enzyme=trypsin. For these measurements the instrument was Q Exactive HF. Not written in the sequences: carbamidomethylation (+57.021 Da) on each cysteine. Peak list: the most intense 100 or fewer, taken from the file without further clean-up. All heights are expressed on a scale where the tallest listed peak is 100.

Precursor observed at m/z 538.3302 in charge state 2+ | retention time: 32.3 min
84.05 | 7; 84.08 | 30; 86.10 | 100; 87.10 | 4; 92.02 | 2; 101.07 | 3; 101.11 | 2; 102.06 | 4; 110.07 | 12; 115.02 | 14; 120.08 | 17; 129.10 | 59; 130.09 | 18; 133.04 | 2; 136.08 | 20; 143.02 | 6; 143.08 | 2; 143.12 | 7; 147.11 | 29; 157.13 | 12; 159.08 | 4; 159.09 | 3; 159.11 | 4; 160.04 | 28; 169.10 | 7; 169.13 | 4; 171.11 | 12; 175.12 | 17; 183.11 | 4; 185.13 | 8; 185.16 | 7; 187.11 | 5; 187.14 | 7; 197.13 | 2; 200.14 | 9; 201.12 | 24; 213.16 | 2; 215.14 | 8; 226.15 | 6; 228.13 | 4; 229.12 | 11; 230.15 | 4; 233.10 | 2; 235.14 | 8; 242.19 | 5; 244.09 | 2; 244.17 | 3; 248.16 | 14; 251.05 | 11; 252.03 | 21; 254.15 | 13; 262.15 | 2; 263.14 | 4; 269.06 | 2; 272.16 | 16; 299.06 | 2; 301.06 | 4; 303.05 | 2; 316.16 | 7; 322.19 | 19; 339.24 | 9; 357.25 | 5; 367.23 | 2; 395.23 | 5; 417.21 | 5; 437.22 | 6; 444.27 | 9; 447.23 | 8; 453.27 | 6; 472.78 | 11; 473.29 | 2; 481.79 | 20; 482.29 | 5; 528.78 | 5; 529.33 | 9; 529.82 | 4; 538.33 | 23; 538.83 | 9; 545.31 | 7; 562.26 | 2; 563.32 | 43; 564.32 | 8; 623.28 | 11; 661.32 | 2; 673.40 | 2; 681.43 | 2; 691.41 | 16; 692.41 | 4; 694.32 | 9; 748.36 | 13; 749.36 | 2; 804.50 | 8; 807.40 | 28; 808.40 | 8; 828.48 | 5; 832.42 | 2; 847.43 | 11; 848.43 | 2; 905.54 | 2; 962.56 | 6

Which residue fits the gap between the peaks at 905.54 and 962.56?
The residue mass of glycine (G) is 57.02, which matches the gap of 57.02.

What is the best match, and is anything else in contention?
LGTLKPAFTK
Assignment confidence: firm, 99%

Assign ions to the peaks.
imm. K-NH3 = 84.08, imm. L/I = 86.10, imm. L/I M+1 = 87.10, imm. K = 101.11, imm. F = 120.08, y1-H2O = 129.10, y1-NH3 = 130.09, a2 = 143.12, y1 = 147.11, internal GT = 159.08, internal PA = 169.10, b2 = 171.11, internal TL-CO = 187.14, internal TL-H2O = 197.13, internal TL = 215.14, internal KP = 226.15, y2-H2O = 230.15, internal LK = 242.19, a3 = 244.17, y2 = 248.16, b3-H2O = 254.15, b3 = 272.16, internal PAF = 316.16, internal LKP = 339.24, b4-H2O = 367.23, y3 = 395.23, internal PAFT = 417.21, y8-H2O++ = 444.27, y8++ = 453.27, y9-H2O++ = 472.78, y9-H2O++ M+1 = 473.29, y9++ = 481.79, y9++ M+1 = 482.29, p-H2O++ = 529.33, p++ = 538.33, p++ M+1 = 538.83, y5-H2O = 545.31, y5 = 563.32, y5 M+1 = 564.32, y6-H2O = 673.40, b7 = 681.43, y6 = 691.41, y7 = 804.50, b8 = 828.48, y8 = 905.54, y9 = 962.56

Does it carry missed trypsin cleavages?
No site was missed.

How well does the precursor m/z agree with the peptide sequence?
Expected m/z 538.3291; deviation +2.0 ppm.